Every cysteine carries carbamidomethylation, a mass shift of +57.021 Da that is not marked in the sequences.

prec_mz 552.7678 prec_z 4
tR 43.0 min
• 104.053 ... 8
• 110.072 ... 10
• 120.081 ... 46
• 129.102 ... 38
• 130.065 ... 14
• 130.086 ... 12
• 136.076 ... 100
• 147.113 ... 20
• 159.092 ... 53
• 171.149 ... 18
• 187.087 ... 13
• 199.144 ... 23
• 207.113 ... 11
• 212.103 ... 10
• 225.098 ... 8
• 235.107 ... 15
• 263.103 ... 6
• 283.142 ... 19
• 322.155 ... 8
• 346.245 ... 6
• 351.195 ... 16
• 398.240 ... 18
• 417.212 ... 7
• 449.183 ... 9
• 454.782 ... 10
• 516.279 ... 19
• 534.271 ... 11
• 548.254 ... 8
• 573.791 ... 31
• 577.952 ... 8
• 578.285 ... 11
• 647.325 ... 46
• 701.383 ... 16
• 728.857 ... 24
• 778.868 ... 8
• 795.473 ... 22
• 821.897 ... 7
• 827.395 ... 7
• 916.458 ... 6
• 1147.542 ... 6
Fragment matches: 147.11 [y1], 346.25 [y3], 516.28 [y9^2+], 573.79 [y10^2+], 647.33 [y11^2+], 728.86 [y12^2+], 821.90 [y13^2+], 235.11 [b2], 129.10 [y1-H2O], 130.09 [y1-NH3], 449.18 [b4-H2O], 207.11 [a2], 263.10 [int. FD], 104.05 [Imm-M], 120.08 [Imm-F], 136.08 [Imm-Y], 159.09 [Imm-W]
Putative IDs: {"YAMTVWYFDAEERAEAKK": "90%"}
Modifications: none; Mass error: +2.9 ppm; Intensity explained: 62%; Source protein: Prolyl hydroxylase EGLN3 (EGLN3, Q9H6Z9); Position in protein: 206-223; Neutral mass: 2207.042 Da

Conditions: The sample derives from Homo sapiens. Recorded for this sample: strain: HEK293T; medium: DMEM with 10% fetal calf serum and 2 mM glutamine; method: Q Exactive, HCD, label-free. The proteins underwent trypsin digestion. Fragmentation | HCD.